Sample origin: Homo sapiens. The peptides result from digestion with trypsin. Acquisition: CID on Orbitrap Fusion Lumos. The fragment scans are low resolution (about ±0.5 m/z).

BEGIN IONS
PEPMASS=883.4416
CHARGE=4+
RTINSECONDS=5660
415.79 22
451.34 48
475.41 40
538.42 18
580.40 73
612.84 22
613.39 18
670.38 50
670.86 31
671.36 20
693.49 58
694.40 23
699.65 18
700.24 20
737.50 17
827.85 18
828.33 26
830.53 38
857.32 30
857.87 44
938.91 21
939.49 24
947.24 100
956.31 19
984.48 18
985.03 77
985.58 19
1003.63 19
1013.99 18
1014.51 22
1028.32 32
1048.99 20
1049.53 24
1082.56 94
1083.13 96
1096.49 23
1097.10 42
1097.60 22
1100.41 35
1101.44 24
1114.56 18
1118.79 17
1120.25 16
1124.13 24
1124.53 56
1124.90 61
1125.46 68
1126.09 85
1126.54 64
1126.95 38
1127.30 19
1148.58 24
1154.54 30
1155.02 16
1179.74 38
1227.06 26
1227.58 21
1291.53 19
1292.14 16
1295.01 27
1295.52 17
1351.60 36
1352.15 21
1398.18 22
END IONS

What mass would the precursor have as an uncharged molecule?
Mass (neutral) 3529.737 Da, computed as (m/z − 1.00728) × 4.

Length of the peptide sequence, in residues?
22 residues.

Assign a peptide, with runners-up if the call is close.
[+304.2071]-K[+304.2071]PDC[+57.0215]DDWESGLNAMEC[+57.0215]ALHLEK[+304.2071]
Estimated confidence: very strong
Other possibilities: n/a

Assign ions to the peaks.
451.34 y1+
580.40 y2+
693.49 y3+
830.53 y4+
415.79 y4++
1014.51 y6+
938.91 y14++
1003.63 y15++
1096.49 y16++
1154.54 y17++
1291.53 y19++
737.50 b1+
475.41 b3++
612.84 b5++
670.38 b6++
827.85 b8++
1013.99 b12++
1048.99 b13++
1114.56 b14++
1295.01 b17++
1351.60 b18++
694.40 y3+ M+1

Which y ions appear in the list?
y1, y2, y3, y4, y6, y14, y15, y16, y17 and y19.

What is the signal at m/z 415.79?
m/z 415.79, ion y4++, the last 4 residues (HLEK), charge 2+.

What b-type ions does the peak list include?
b1, b3, b5, b6, b8, b12, b13, b14, b17 and b18.